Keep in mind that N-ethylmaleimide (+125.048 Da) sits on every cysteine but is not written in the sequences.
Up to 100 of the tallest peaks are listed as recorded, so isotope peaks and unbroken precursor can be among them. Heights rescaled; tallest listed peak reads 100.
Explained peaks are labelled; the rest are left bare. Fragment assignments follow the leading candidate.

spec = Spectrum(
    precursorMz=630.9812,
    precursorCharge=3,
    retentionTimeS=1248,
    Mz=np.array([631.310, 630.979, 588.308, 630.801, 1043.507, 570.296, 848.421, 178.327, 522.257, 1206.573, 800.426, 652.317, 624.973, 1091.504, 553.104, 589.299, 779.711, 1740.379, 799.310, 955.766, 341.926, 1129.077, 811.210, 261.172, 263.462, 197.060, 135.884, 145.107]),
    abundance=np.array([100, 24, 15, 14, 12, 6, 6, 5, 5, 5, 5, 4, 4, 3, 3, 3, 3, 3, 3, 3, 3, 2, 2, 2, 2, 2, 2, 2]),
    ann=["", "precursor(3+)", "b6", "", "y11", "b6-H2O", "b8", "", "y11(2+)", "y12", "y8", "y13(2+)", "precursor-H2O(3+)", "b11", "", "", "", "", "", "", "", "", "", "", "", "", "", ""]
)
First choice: RATTASPYDGATVSHASAK, 60%

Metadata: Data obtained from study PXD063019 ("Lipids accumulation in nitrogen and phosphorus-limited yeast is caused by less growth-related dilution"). The study covers Yarrowia lipolytica and Rhodotorula toruloides. The study tests whether lipid accumulation in nitrogen- or phosphorus-limited oleaginous yeasts comes from higher lipid biosynthetic flux or from less dilution by growth, using 13C-glucose tracing and quantitative proteomics in Rhodotorula toruloides and Yarrowia lipolytica. These runs are label-free, absolute-quantification proteomics of R. toruloides lysate spiked with the UPS2 standard and fractionated by reverse-phase HPLC. Recorded for this sample: strain: IFO0880; material: cells; method: label-free data-dependent acquisition, Orbitrap Fusion Lumos. Proteolytic enzyme: trypsin. The method of fragmentation was HCD.